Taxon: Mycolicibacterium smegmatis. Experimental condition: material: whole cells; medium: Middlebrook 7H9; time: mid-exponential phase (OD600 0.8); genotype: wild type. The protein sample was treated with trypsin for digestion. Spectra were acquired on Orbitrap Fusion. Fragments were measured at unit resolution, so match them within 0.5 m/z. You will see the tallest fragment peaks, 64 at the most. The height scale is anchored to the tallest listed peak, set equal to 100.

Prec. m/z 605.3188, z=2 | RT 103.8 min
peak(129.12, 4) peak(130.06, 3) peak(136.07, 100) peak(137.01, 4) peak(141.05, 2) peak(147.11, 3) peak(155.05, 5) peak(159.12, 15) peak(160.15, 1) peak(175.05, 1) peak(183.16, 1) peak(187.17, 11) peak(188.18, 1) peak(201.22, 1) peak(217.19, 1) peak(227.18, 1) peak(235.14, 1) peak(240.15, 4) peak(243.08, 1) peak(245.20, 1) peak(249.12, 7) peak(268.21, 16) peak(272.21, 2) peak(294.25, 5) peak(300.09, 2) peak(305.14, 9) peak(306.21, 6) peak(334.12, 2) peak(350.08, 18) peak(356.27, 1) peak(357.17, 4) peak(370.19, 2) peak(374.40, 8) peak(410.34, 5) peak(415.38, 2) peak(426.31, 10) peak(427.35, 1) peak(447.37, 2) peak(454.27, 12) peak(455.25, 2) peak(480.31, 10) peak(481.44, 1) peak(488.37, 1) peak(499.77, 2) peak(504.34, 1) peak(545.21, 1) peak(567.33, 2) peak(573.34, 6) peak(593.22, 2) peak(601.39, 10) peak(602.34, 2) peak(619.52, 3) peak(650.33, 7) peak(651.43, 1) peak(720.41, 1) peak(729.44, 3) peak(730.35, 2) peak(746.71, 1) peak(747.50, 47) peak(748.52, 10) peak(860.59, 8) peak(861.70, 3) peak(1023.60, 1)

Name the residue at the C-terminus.
Lysine, K.

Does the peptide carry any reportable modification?
Nope.

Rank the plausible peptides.
DAYLPGLWFK (secure)

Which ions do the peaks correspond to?
  136.07 imm(Y)
  747.50 y6
  350.08 b3
  187.17 b2
  748.52 y6 isotope
  480.31 y3
  374.40 y6++
  860.59 y7
  650.33 y5
  294.25 y2
  129.12 y1-H2O
  729.44 y6-H2O
  861.70 y7 isotope
  147.11 y1
  481.44 y3 isotope
  651.43 y5 isotope

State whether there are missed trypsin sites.
The peptide contains none.

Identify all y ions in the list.
y1, y2, y3, y5, y6 and y7.

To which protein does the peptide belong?
Long-chain-fatty-acid--CoA ligase FadD13 (MSMEG_4112, A0QZQ6), residues 424 to 433; number of other genes with the same peptide: 1.